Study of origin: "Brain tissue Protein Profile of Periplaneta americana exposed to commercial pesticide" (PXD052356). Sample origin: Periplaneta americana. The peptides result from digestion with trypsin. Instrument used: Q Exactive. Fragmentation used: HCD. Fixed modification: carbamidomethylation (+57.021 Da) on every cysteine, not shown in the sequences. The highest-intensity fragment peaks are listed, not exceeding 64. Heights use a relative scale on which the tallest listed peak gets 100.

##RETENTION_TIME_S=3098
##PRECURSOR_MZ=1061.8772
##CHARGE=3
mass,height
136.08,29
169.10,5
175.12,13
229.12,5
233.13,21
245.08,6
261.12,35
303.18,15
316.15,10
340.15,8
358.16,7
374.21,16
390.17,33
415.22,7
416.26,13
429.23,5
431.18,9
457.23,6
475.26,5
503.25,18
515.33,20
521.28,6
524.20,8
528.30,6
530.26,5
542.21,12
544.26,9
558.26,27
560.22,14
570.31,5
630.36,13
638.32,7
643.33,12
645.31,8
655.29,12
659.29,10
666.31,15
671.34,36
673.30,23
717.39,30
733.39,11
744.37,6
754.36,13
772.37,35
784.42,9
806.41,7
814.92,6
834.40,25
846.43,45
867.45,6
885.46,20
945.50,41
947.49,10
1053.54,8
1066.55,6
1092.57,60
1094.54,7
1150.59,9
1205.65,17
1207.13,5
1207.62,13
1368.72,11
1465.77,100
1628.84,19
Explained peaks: 175.12 -> y1 +R, 303.18 -> y2 +Q, 416.26 -> y3 +I, 515.33 -> y4 +V, 630.36 -> y5 +D, 717.39 -> y6 +S, 846.43 -> y7 +E, 945.50 -> y8 +V, 1092.57 -> y9 +F, 1205.65 -> y10 +L, 1368.72 -> y11 +Y, 1465.77 -> y12 +P, 733.39 -> y12^2, 1628.84 -> y13 +Y, 814.92 -> y13^2, 245.08 -> b2 +ED, 358.16 -> b3 +L, 560.22 -> b5 +SD, 673.30 -> b6 +I, 772.37 -> b7 +V, 885.46 -> b8 +L, 1053.54 -> b10 +PA, 806.41 -> y13-NH3^2, 340.15 -> b3-H2O, 542.21 -> b5-H2O, 655.29 -> b6-H2O, 754.36 -> b7-H2O, 867.45 -> b8-H2O, 645.31 -> a6, 744.37 -> a7, 169.10 -> internal PA, 229.12 -> internal DL, 233.13 -> internal PY-CO, 261.12 -> internal PY, 316.15 -> internal DLS, 374.21 -> internal IYP, 390.17 -> internal PYE, 415.22 -> internal SDIV, 431.18 -> internal DLSD, 503.25 -> internal PYEI, 521.28 -> internal PYLF, 558.26 -> internal PAPYE, 666.31 -> internal PYEIY, 671.34 -> internal PAPYEI, 136.08 -> imm Y
Putative peptide: EDLSDIVLPAPYEIYPYLFVESDVIQR
Chance of being right: 99%
Modified residues: none | Molecular formula: C149H223N31O46 | Intensity explained: 85% | Backbone bonds with an ion: 20 of 26 | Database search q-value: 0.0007 | Source protein: Hexamerin (ANN_14362, A0ABQ8SW37) | Position in protein: 95-121 | Protein's organism: Periplaneta americana | Observed mass: 3182.610 Da